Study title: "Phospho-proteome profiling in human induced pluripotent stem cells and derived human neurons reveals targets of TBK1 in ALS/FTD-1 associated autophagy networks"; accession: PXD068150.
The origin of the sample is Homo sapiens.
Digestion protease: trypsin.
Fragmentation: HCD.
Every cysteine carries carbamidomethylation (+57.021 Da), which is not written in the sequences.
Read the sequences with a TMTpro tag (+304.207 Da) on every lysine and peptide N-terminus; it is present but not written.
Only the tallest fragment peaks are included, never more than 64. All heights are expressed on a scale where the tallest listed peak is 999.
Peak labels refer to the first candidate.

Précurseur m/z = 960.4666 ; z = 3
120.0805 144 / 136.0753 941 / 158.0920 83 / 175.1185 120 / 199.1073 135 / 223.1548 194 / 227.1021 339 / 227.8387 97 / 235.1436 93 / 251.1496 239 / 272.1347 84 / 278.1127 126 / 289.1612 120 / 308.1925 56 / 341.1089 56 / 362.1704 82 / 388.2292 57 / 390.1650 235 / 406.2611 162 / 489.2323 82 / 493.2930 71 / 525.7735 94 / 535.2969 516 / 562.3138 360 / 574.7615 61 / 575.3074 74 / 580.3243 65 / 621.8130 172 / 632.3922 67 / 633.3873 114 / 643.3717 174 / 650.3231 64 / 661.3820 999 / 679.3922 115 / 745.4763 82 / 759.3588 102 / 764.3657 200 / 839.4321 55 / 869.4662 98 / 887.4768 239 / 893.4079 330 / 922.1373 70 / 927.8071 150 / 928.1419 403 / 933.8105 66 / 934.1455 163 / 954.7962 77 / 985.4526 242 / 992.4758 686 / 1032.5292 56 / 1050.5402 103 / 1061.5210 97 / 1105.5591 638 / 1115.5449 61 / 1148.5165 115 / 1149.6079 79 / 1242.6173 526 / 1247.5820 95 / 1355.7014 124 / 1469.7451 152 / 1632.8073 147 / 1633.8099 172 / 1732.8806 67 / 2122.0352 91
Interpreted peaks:
  661.3820 b4-H3PO4
  136.0753 Y immonium
  992.4758 y9
  1105.5591 y10
  1242.6173 y11
  535.2969 y5
  928.1419 prec-H3PO4+++ isotope
  562.3138 b3-H3PO4
  227.1021 internal-PE
  893.4079 y8
  985.4526 b6
  887.4768 b6-H3PO4
  251.1496 internal-LH
  390.1650 internal-PEY
  764.3657 y7
  223.1548 internal-LH-CO
  1633.8099 y14 isotope
  621.8130 y11++
  406.2611 b1
  1469.7451 y13
  927.8071 prec-H3PO4+++
  1632.8073 y14
  120.0805 F immonium
  199.1073 internal-PE-CO
  278.1127 internal-YN
  1355.7014 y12
  175.1185 y1
  289.1612 y3
  1148.5165 b7
  1050.5402 b7-H3PO4
  759.3588 b4
  1247.5820 b8
  272.1347 y3-NH3
  158.0920 y1-NH3
  489.2323 internal-VPEY
  362.1704 internal-DFV
  1149.6079 b8-H3PO4
  954.7962 prec-NH3+++
  493.2930 b2
  650.3231 y6
  1115.5449 b16++
  388.2292 y4
First choice: TSS[Phospho]VPEYVYNLHLVENDFVGGR (98%)
Precursor error: -2.9 ppm
Explained intensity: 84%
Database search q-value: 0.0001
Order taken from the database: S3-V4, P5-E6